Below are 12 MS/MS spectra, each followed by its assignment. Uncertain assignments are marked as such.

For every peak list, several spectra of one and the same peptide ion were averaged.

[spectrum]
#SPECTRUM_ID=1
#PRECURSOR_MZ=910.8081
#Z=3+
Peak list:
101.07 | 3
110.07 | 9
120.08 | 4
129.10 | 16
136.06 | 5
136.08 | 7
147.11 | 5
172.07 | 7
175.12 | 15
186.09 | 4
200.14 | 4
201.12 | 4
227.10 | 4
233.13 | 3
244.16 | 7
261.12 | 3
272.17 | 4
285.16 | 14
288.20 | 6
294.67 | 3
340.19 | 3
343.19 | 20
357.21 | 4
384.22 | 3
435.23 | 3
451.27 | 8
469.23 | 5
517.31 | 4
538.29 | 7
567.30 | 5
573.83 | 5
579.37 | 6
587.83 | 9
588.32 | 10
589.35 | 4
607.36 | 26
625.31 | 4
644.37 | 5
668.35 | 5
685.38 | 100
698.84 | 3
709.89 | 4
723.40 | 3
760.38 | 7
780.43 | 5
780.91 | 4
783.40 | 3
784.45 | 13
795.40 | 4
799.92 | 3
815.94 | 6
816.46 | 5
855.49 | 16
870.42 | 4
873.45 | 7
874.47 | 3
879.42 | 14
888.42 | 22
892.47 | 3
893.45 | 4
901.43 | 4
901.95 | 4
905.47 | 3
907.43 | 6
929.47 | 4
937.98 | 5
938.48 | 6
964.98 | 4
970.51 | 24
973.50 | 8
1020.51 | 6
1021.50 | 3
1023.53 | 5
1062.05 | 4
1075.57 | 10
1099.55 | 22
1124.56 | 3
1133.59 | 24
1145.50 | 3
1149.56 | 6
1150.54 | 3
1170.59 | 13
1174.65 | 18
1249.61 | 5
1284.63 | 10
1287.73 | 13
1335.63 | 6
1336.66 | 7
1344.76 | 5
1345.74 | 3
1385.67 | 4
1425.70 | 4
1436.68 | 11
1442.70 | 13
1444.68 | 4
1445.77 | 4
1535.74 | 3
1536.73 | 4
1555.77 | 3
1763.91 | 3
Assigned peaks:
110.07 immonium H
136.08 immonium Y
175.12 y1
227.10 int. PE
288.20 y2
294.67 y4 2+
340.19 b3-NH3
343.19 y5 2+
357.21 b3
451.27 y3
469.23 int. PELE
538.29 b9 2+
579.37 a5
587.83 b10 2+
588.32 y4
589.35 b5-H2O
607.36 b5
644.37 b11 2+
668.35 y5-NH3
685.38 y5
723.40 b13 2+
780.91 b14 2+
784.45 y6
855.49 y7
938.48 b17 2+
964.98 b18-H2O 2+
970.51 y8
1023.53 b19 2+
1075.57 b9
1099.55 y9
1170.59 y10
1174.65 b10
1287.73 b11
1344.76 b12
1345.74 b12 isotope
Match: LKDLHPELEVIGTN[Deamidated]AEDAVPHYLR
Probability: 0.98
Modified residues: deamidation on N14

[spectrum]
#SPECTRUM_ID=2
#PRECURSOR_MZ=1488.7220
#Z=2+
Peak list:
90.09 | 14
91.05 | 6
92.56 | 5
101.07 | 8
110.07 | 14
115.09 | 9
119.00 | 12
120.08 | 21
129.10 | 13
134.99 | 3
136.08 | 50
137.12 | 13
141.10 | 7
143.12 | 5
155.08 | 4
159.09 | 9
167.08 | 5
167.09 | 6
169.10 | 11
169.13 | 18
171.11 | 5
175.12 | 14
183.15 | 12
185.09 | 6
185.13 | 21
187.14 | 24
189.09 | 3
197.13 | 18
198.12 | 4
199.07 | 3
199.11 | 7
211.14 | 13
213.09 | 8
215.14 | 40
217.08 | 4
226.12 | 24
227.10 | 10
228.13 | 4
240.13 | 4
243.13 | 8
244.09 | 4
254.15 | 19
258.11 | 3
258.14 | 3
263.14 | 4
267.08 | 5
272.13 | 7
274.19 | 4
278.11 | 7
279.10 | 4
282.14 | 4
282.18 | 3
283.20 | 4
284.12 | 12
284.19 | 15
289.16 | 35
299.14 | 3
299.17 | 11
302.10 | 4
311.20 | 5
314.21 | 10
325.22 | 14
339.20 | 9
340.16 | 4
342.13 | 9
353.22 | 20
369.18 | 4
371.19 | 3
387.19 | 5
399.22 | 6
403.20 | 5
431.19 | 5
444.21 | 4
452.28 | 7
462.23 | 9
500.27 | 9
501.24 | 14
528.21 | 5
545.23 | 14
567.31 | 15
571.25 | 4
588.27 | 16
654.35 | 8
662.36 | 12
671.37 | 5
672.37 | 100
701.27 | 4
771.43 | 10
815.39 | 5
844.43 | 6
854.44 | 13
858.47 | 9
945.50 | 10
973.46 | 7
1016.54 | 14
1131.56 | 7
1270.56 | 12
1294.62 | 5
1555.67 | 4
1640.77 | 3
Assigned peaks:
110.07 immonium H
175.12 y1
215.14 a2
243.13 b2
272.13 y2-NH3
289.16 y2
501.24 y4
571.25 y5-NH3
588.27 y5
815.39 y7
973.46 y9
1270.56 y12
1555.67 y15
Match: LEDGLPVGVVDVVEGLDGCHSANISPDNR
Probability: 0.90
Modified residues: none; Taxon: Escherichia coli

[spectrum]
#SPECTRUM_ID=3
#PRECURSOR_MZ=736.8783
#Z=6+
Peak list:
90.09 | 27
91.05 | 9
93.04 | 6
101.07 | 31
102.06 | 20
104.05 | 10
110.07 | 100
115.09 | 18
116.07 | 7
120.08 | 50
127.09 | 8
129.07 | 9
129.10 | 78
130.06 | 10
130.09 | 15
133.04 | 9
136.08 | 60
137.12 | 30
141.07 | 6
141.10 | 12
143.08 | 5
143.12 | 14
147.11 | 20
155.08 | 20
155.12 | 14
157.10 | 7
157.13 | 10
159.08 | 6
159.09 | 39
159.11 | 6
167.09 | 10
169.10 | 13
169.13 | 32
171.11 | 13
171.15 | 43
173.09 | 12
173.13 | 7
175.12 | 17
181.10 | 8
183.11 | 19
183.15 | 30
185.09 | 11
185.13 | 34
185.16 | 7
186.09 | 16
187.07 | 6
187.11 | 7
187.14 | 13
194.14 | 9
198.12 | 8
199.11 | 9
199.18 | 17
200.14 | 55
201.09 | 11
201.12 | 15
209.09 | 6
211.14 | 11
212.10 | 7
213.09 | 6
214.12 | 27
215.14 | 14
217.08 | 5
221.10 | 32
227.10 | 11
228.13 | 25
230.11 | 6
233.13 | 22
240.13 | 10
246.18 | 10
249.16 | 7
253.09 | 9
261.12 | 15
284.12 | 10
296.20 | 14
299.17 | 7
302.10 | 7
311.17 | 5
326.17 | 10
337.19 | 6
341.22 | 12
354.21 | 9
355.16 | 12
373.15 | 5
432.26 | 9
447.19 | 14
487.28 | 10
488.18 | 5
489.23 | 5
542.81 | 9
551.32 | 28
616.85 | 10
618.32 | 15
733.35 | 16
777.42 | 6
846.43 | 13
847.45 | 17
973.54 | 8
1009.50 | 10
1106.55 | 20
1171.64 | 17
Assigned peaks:
101.07 immonium Q
102.06 immonium E
104.05 immonium M
110.07 immonium H
120.08 immonium F
129.10 y1-H2O
130.09 y1-NH3
136.08 immonium Y
147.11 y1
159.09 immonium W
246.18 y2
296.20 int. PVV
302.10 int. DGE
326.17 int. DPI
341.22 int. VLQ
354.21 int. PQK
373.15 int. GEW
432.26 y3
488.18 int. DGEW
489.23 int. PYID
542.81 b10-NH3 2+
551.32 b10 2+
616.85 b11 2+
618.32 y5
733.35 y6
846.43 y7
1009.50 y8
1106.55 y9
Match: KPVVLQAHLDMVPQKN[Deamidated]NDTVHDFTKDPIQPYIDGEWVK
Probability: 0.45
Alternative assignments: KPVVLQAHLDMVPQKNN[Deamidated]DTVHDFTKDPIQPYIDGEWVK (prob. 0.45)
The doubt is over which residue is modified.
Taxon: Escherichia coli

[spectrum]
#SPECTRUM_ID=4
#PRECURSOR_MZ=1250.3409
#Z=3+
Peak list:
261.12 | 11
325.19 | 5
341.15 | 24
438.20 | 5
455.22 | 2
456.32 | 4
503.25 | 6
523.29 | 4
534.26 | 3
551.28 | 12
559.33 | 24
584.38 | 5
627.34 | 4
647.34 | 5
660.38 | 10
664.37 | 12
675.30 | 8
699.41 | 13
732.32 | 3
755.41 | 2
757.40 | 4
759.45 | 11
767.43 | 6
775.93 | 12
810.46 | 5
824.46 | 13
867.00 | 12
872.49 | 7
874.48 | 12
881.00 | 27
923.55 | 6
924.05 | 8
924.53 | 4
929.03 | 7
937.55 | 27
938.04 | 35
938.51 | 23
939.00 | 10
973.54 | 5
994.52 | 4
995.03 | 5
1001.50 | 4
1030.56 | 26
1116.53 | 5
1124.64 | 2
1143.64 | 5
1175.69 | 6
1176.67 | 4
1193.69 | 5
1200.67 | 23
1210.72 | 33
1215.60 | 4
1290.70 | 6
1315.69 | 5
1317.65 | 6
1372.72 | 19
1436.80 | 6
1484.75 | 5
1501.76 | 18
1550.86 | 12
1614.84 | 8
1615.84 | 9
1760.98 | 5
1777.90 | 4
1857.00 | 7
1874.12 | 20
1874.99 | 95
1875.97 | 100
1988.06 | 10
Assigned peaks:
261.12 int. PY
456.32 b4
503.25 int. PYIE
559.33 y5
584.38 b5
660.38 y6
675.30 int. PYIEGD
699.41 b6
759.45 y7
872.49 b16-H2O 2+
874.48 y8
929.03 b17-H2O 2+
938.04 b17 2+
973.54 y9
994.52 y19 2+
995.03 y19 2+ isotope
1030.56 y10
1124.64 b20 2+
1143.64 y11
1193.69 b11-NH3
1200.67 y12
1210.72 b11
1315.69 y13
1372.72 y14
1436.80 b13
1484.75 y15-NH3
1501.76 y15
1614.84 y16
1615.84 y16 isotope
1777.90 y17
1988.06 y19
Match: KITLQN[Deamidated]GKLNVPEN[Deamidated]PIIPYIEGDGIGVDVTPAMLK
Probability: 0.95
Modified residues: deamidation on N6 and deamidation on N14; Taxon: Escherichia coli

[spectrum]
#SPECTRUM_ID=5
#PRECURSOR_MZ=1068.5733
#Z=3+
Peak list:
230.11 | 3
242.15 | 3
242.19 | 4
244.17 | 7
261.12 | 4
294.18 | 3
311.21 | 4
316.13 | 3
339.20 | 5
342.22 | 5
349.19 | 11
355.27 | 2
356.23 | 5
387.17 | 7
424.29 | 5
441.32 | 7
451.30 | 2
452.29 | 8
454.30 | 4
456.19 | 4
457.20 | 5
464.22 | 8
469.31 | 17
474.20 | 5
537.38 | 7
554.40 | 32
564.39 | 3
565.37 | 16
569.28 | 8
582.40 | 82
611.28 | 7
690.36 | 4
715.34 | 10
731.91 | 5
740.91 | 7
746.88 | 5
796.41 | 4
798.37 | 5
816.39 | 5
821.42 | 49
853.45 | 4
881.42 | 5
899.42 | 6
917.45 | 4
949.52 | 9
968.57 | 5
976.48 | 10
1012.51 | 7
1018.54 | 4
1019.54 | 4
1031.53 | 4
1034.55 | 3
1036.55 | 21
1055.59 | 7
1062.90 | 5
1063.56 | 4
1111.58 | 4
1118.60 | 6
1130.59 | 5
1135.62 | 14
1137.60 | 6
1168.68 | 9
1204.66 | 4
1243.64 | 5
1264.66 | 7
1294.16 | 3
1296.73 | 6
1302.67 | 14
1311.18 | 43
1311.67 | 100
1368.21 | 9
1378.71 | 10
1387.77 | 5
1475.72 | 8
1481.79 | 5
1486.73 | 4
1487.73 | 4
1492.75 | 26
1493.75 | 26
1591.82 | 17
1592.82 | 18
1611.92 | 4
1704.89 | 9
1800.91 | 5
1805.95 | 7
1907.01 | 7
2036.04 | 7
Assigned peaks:
230.11 int. QT
242.15 int. IQ
242.19 b2
316.13 int. PSM
339.20 b3-NH3
349.19 y3
356.23 b3
387.17 int. PSMA
441.32 a4
451.30 b4-H2O
452.29 b4-NH3
454.30 int. LNLI
464.22 y4
469.31 b4
474.20 int. PSMAS
554.40 a5
564.39 b5-H2O
565.37 b5-NH3
582.40 b5
611.28 y5
740.91 b14-H2O 2+
821.42 y7
853.45 y15 2+
949.52 y8
968.57 b9
1019.54 y9-NH3
1036.55 y9
1055.59 b10
1062.90 parent-NH3 3+
1118.60 y20 2+
1135.62 y10
1168.68 b11
1264.66 y11
1296.73 b12
1302.67 y24-H2O 2+
1311.67 y24 2+
1368.21 y25 2+
1378.71 y12
1475.72 y13-H2O
1481.79 y27 2+
1493.75 y13
1592.82 y14
1611.92 b15
2036.04 y18
Match: KLNLIPSMASIQTTLVN[Deamidated]NEVSKPLFDMAK
Probability: 0.65
Alternative assignments: KLNLIPSMASIQ[Deamidated]TTLVNNEVSKPLFDMAK (prob. 0.25); KLNLIPSMASIQTTLVNN[Deamidated]EVSKPLFDMAK (prob. 0.10)
The doubt is over which residue is modified.
Taxon: Escherichia coli

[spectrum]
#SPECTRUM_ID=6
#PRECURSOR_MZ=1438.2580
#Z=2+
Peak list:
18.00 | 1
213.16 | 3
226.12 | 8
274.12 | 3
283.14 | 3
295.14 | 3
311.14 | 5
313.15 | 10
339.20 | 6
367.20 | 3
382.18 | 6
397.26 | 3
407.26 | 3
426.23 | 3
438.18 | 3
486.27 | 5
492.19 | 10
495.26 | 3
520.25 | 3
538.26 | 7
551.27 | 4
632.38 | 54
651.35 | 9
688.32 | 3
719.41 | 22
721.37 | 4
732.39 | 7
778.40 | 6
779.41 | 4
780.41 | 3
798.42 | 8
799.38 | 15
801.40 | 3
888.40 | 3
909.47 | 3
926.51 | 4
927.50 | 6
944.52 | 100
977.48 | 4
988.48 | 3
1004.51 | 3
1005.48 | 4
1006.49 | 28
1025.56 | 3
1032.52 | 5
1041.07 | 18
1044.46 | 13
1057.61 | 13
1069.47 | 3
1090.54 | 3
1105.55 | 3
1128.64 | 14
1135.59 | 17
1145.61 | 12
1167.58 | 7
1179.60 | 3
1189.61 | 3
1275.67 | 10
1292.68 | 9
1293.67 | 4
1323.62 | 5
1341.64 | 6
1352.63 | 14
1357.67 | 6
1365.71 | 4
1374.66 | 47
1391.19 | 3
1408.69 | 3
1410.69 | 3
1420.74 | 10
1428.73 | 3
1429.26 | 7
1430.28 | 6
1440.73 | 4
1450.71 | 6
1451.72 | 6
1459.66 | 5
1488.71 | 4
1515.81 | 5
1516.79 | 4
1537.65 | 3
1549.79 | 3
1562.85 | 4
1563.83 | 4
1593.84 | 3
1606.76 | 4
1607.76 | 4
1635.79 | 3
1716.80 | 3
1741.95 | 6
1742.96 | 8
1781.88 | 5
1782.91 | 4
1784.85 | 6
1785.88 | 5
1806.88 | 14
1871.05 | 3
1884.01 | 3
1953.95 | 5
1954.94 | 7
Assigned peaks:
397.26 y3
495.26 y4-NH3
779.41 b15 2+
801.40 b8-H2O
927.50 y16-NH3 2+
977.48 y8
1005.48 b10
1090.54 y9
1189.61 y21 2+
1429.26 parent-H2O 2+
1515.81 y13-NH3
1516.79 y13-NH3 isotope
1742.96 y15
1871.05 y16
Match: LLAEAGYTADKPLTIN[Deamidated]LLYNTSDLHK
Probability: 0.90
Modified residues: deamidation on N16; Taxon: Escherichia coli

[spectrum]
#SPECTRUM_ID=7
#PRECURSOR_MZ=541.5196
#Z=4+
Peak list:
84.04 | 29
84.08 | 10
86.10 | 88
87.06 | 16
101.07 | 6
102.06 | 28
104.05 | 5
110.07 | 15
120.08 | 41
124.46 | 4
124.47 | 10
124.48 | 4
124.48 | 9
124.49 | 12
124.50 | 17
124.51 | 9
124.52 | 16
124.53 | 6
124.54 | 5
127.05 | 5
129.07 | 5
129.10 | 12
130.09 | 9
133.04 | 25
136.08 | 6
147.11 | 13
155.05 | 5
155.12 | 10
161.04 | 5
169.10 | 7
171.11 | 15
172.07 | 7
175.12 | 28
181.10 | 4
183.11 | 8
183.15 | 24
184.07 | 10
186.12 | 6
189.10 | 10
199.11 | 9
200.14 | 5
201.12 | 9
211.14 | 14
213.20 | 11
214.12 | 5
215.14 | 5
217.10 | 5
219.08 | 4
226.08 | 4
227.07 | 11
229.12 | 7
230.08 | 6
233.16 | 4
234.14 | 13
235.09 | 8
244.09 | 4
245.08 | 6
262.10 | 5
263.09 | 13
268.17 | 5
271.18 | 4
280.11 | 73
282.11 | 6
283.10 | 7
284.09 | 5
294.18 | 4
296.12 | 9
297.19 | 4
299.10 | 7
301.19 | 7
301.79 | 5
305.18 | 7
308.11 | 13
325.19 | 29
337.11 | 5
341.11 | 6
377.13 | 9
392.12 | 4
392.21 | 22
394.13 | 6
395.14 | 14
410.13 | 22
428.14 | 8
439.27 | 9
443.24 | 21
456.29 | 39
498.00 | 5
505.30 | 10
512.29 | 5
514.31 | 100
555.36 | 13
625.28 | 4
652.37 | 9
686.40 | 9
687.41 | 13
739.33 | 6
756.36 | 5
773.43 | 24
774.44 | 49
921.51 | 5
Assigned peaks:
84.04 immonium E-H2O
84.08 immonium K-NH3
86.10 immonium L/I
87.06 immonium N
101.07 immonium Q
102.06 immonium E
120.08 immonium F
129.10 y1-H2O
130.09 y1-NH3
147.11 y1
171.11 b2
234.14 y2
305.18 y3
392.21 y4
505.30 y5
625.28 b6-NH3
652.37 y6
739.33 b7-NH3
756.36 b7
Match: LGEDNINVVEGNEQFISASK
Probability: 0.90
Modified residues: none

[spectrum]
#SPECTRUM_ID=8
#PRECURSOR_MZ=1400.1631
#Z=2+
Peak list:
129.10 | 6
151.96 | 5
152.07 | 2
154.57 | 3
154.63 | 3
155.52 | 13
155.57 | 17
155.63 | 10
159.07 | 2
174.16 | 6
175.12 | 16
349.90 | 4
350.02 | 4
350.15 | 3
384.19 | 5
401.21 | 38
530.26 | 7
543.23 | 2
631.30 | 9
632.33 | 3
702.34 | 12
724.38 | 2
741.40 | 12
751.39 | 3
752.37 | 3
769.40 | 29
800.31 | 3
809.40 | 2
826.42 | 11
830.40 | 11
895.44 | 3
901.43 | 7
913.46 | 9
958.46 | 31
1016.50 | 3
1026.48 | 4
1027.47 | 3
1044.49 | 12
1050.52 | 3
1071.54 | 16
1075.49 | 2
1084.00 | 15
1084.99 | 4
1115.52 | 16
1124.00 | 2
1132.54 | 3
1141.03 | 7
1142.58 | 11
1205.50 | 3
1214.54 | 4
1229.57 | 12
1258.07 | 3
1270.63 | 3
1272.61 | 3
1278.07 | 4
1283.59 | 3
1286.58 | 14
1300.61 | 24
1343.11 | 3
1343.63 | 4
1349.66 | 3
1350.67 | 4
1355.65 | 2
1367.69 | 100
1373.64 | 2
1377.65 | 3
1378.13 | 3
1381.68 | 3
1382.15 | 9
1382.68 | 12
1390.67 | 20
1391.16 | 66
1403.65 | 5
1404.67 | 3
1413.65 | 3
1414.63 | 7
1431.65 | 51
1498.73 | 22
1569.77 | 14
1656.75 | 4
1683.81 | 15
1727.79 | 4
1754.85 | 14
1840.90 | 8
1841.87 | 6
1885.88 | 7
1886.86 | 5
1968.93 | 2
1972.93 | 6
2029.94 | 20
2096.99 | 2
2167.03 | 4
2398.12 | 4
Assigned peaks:
175.12 y1
384.19 y3-NH3
401.21 y3
530.26 y4
631.30 y5
632.33 b6
702.34 y6
741.40 a7
751.39 b7-H2O
752.37 b7-NH3
769.40 b7
809.40 b8-NH3
826.42 b8
830.40 y7
895.44 b9-H2O
901.43 y8
913.46 b9
958.46 y9
1016.50 a10
1026.48 b10-H2O
1027.47 b10-NH3
1044.49 b10
1071.54 y10
1075.49 y21-H2O 2+
1115.52 b11
1142.58 y11
1270.63 y12
1278.07 y25-H2O 2+
1283.59 b13-H2O
1343.63 y26 2+
1349.66 y13-H2O
1350.67 y13-NH3
1367.69 y13
1391.16 parent-H2O 2+
1414.63 b14-H2O
1498.73 y14
1569.77 y15
1841.87 b18
1886.86 y18
Match: LLGSFNHGSMAN[Deamidated]AMPQALGAQATEPER
Probability: 0.99
Modified residues: deamidation on N12; Taxon: Escherichia coli

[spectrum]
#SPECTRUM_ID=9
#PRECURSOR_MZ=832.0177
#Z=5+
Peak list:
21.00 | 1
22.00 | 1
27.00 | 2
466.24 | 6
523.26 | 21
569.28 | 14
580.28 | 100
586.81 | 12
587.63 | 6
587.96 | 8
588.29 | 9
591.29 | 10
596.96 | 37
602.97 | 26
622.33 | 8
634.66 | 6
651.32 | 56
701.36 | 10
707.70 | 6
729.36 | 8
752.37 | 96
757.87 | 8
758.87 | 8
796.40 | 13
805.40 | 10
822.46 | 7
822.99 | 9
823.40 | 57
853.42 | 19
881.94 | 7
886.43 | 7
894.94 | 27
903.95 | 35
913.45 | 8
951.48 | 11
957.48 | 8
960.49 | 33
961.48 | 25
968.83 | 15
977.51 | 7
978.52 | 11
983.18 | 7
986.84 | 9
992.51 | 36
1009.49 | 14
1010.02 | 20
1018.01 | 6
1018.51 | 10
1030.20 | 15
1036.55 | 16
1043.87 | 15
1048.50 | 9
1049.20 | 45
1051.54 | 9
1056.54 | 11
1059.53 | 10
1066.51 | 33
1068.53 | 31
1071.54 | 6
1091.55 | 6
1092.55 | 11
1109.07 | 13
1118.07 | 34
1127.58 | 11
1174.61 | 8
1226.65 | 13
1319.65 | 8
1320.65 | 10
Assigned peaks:
466.24 y4
523.26 y5
569.28 y17 3+
580.28 y6
586.81 b11 2+
622.33 b12 2+
651.32 y7
752.37 y8
805.40 y9-H2O
823.40 y9
853.42 y17 2+
961.48 b18 2+
1009.49 y10
1018.01 y20 2+
1018.51 y20 2+ isotope
1048.50 y11-H2O
1059.53 y21-H2O 2+
1066.51 y11
1068.53 y21 2+
1109.07 b21-H2O 2+
1118.07 b21 2+
1174.61 y23 2+
Match: KQVSDGVAHIHASFN[Deamidated]N[Deamidated]TIVTITDRQGNALGWATAGGSGFR
Probability: 0.90
Modified residues: deamidation on N15 and deamidation on N16; Taxon: Escherichia coli

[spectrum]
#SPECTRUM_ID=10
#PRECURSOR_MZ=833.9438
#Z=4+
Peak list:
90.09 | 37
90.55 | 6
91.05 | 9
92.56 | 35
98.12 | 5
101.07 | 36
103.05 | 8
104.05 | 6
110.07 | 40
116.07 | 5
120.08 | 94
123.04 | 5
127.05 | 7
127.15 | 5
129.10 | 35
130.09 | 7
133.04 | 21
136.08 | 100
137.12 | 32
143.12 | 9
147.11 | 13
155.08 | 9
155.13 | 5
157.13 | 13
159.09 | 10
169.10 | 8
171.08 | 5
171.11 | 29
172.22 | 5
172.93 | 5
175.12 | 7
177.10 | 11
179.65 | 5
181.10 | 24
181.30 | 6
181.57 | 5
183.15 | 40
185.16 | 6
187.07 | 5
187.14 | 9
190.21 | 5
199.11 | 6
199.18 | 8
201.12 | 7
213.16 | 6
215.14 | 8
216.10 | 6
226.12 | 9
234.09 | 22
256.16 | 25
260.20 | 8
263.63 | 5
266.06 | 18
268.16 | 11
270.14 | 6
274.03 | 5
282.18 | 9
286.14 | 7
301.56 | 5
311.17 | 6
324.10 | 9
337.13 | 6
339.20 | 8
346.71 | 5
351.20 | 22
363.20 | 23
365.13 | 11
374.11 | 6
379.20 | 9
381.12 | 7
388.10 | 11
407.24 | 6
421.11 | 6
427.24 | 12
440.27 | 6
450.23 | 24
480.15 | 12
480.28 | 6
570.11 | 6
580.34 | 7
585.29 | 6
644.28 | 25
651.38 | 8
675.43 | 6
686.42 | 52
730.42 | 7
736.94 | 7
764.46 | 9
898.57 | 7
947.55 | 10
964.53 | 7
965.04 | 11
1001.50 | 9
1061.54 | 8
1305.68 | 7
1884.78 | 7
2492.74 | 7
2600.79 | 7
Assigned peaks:
101.07 immonium Q
110.07 immonium H
120.08 immonium F
129.10 y1-H2O
130.09 y1-NH3
133.04 immonium C(cam)
136.08 immonium Y
147.11 y1
157.13 a2
260.20 y2
268.16 int. GPI
270.14 int. PTA
282.18 int. PIA
339.20 int. GPIA
363.20 y3
365.13 int. C[Carbamidomethyl]GF
381.12 int. YC[Carbamidomethyl]G
407.24 int. GHLV
427.24 int. PLLC
450.23 b5-NH3
480.15 int. C[Carbamidomethyl]GFD
580.34 b6
585.29 int. PTADSL
651.38 b7
686.42 y6
764.46 b8
898.57 y8
Match: LAQGPIALYC[Carbamidomethyl]GFDPTADSLHLGHLVPLLCLK
Probability: 0.90
Modified residues: carbamidomethylation on C10; Taxon: Escherichia coli

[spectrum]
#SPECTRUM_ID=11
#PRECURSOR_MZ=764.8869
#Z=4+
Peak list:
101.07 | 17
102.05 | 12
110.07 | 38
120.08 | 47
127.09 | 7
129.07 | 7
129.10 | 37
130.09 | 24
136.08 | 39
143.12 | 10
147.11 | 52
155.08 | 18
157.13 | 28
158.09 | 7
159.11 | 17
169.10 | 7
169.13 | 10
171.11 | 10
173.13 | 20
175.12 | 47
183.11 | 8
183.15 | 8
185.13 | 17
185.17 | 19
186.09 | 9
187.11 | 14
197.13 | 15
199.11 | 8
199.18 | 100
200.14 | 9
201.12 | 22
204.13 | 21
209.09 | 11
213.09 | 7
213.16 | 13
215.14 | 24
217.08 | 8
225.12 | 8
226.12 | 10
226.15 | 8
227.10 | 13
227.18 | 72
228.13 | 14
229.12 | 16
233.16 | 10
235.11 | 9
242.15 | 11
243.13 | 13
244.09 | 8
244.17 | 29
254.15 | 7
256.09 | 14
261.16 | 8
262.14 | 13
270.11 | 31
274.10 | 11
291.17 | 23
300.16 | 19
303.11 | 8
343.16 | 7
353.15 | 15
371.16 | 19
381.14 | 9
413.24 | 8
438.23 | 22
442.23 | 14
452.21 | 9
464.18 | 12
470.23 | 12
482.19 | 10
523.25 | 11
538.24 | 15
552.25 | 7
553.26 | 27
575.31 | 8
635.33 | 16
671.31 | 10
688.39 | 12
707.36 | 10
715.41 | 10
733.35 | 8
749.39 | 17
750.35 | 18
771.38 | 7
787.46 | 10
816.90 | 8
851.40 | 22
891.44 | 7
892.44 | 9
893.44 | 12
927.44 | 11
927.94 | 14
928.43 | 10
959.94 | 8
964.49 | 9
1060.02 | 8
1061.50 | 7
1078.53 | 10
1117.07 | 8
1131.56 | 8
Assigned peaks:
102.05 immonium E
110.07 immonium H
120.08 immonium F
129.10 y1-H2O
130.09 y1-NH3
147.11 y1
187.11 y2-NH3
199.18 a2
204.13 y2
227.18 b2
256.09 int. GDT-H2O
270.11 int. PGD
274.10 int. GDT
291.17 y3
303.11 int. GMN
371.16 int. PGDT
438.23 y4
470.23 int. PGDTV
553.26 y5
749.39 y7
816.90 y16 2+
893.44 y9
1060.02 y21 2+
1131.56 y11
Match: LLEPGDTVLGMNLAHGGHLTHGSPVN[Deamidated]FSGK
Probability: 0.90
Modified residues: deamidation on N26; Taxon: Escherichia coli

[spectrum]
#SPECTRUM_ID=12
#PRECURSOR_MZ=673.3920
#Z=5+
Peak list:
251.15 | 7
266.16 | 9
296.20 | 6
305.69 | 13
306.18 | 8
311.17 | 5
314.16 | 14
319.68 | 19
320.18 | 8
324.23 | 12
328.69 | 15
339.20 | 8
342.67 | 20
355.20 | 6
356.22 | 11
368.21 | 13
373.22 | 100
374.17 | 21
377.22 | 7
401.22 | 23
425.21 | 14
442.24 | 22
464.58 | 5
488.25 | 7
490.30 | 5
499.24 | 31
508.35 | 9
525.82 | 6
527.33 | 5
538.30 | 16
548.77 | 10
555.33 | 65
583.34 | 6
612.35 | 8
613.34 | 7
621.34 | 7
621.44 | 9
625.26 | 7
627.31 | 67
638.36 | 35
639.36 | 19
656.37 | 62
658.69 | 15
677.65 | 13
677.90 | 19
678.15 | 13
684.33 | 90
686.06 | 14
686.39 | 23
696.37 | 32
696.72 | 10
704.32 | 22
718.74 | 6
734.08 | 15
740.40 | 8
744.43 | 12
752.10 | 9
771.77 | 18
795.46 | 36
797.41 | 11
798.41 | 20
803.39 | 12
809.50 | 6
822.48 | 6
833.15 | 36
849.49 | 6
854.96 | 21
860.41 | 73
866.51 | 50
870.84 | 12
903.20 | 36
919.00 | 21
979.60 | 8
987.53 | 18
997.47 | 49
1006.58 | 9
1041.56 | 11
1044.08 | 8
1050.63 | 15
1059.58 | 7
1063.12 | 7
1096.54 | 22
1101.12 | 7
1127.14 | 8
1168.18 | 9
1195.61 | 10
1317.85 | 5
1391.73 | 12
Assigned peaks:
251.15 int. LH
266.16 int. HK
296.20 int. PVV
311.17 b3-NH3
319.68 b6-H2O 2+
320.18 b6-H2O 2+ isotope
324.23 int. PLL
328.69 b6 2+
368.21 b7-H2O 2+
373.22 y3
377.22 b7 2+
401.22 int. GFPV
425.21 b4-NH3
442.24 b4
464.58 y13 3+
488.25 y4
490.30 b9 2+
499.24 y9 2+
508.35 int. PLLAI
525.82 b10 2+
527.33 a5
538.30 b5-NH3
548.77 y10 2+
555.33 b5
621.44 int. PLLAIL
638.36 b6-H2O
639.36 b6-H2O isotope
656.37 b6
658.69 y18 3+
696.37 y13 2+
704.32 y6
734.08 y20 3+
771.77 y21 3+
795.46 y22 3+
798.41 y15 2+
803.39 y7
833.15 y23 3+
849.49 b8-NH3
854.96 y16 2+
860.41 y8
866.51 b8
870.84 y24 3+
903.20 y25 3+
919.00 y17 2+
979.60 b9
987.53 y18 2+
997.47 y9
1044.08 y19 2+
1050.63 b10
1096.54 y10
1195.61 y11
1391.73 y13
Match: KQANLTPLLAILLHKLGFPVVVHGVSEDPTR
Probability: 0.99
Modified residues: none; Taxon: Escherichia coli

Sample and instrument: Biological source: Escherichia coli. MS/MS fragmentation: HCD.